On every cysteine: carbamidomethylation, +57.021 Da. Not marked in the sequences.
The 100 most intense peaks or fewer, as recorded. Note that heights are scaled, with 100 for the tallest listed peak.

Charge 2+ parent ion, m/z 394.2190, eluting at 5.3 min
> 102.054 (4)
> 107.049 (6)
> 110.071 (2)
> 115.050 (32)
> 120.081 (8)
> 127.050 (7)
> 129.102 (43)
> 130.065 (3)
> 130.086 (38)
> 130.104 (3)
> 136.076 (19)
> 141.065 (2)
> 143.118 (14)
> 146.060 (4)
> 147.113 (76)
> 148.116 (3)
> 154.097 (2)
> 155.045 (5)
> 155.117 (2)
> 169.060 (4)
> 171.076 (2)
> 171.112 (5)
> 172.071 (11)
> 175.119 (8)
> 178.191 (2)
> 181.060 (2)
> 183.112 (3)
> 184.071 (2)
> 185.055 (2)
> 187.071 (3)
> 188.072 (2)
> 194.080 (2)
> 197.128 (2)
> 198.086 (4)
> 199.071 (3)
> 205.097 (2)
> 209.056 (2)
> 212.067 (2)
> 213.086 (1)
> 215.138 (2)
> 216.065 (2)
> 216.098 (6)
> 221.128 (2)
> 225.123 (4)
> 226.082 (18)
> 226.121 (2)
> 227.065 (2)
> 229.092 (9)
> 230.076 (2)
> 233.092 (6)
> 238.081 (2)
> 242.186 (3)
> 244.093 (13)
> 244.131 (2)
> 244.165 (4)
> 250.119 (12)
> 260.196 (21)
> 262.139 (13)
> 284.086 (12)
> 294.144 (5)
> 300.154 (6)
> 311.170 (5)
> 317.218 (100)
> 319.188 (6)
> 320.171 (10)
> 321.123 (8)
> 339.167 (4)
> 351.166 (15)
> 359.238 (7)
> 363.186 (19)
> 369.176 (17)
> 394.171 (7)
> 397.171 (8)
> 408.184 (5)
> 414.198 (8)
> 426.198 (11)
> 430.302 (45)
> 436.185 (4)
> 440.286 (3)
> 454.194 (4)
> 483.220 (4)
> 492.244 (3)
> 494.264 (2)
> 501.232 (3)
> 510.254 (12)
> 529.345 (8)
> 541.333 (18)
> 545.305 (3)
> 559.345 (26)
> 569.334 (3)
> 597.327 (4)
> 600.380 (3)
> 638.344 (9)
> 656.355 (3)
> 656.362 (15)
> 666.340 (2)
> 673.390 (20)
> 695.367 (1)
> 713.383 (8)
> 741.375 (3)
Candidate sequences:
1. GGNELGLK | 99%
Chemical formula: C33H58N10O12 | Precursor error: -0.2 ppm | Share of listed intensity explained: 60% | Backbone bonds with an ion: 6 of 7 | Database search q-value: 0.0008 | Measured neutral mass: 786.423 Da | Residues whose order the peaks leave open: none
Assigned peaks: 102.054 -> imm E; 115.050 -> b2; 129.102 -> y1-H2O; 130.086 -> y1-NH3; 130.104 -> y1-H2O iso1; 143.118 -> internal LG-CO; 147.113 -> y1; 148.116 -> y1 iso1; 171.112 -> internal LG; 172.071 -> internal GN; 212.067 -> b3-NH3; 216.098 -> internal NE-CO; 226.082 -> internal NE-H2O; 229.092 -> b3; 242.186 -> y2-H2O; 244.093 -> internal NE; 260.196 -> y2; 300.154 -> internal ELG; 317.218 -> y3; 414.198 -> internal GNEL; 430.302 -> y4; 454.194 -> b5-NH3; 541.333 -> y5-H2O; 559.345 -> y5; 656.362 -> y6-NH3; 673.390 -> y6; 713.383 -> y7-NH3

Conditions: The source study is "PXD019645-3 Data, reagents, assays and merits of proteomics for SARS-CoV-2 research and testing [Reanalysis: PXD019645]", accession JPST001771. Experimental condition: material: cells. Protease for the digest: trypsin. Instrument | Orbitrap Fusion Lumos.